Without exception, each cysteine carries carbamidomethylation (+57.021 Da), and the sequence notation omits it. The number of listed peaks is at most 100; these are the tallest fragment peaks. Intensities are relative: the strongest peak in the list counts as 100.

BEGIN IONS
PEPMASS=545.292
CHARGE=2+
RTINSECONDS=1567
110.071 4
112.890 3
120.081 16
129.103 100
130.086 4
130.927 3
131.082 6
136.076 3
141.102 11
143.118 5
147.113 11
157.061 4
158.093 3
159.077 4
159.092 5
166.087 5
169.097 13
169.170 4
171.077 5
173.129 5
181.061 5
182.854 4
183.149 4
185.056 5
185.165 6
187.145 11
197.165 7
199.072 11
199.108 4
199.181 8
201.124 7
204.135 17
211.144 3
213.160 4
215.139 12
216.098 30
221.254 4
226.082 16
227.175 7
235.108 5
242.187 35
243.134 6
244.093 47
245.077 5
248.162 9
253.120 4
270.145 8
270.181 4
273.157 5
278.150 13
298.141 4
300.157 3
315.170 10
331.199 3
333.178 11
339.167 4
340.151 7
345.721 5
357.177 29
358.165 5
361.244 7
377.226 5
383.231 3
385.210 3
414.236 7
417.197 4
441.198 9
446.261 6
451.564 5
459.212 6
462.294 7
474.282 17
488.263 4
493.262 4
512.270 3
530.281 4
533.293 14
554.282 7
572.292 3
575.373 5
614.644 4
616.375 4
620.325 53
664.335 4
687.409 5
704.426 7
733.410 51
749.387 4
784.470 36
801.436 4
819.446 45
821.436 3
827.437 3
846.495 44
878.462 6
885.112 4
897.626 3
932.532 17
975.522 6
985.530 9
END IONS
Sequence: NELLSSLEGK (prob. 0.99)
Modified residues: none; Chemical formula: C46H80N12O18; Intensity explained: 45%; Bond coverage: 8 of 9; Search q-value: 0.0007; Organism: Saccharomyces cerevisiae; Measured neutral mass: 1088.569 Da; Termini: one end was not made by the enzyme; Order not fixed by the main ion series: N1-E2
Peak labels: 129.103: y1-H2O, 620.325: y6, 733.410: y7, 244.093: b2, 846.495: y8, 216.098: a2, 357.177: b3, 204.135: y2, 226.082: b2-H2O, 533.293: y5, 147.113: y1, 333.178: y3, 315.170: y3-H2O, 340.151: b3-NH3, 446.261: y4, 417.197: internal-SSLE, 339.167: b3-H2O, 130.086: y1-NH3, 300.157: internal-LEG

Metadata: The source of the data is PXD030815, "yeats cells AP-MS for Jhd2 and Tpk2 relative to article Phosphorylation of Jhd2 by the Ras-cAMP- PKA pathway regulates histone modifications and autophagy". organism=Saccharomyces cerevisiae. Sample details: material: affinity-purified protein complexes from cell lysate; medium: YPD rich medium; time: grown to OD600 1.0; extract: anti-FLAG or IgG bead affinity purification, on-bead trypsin digest. Proteolysis was carried out with trypsin. The fragmentation method was HCD, and the measurements were made on Q Exactive HF.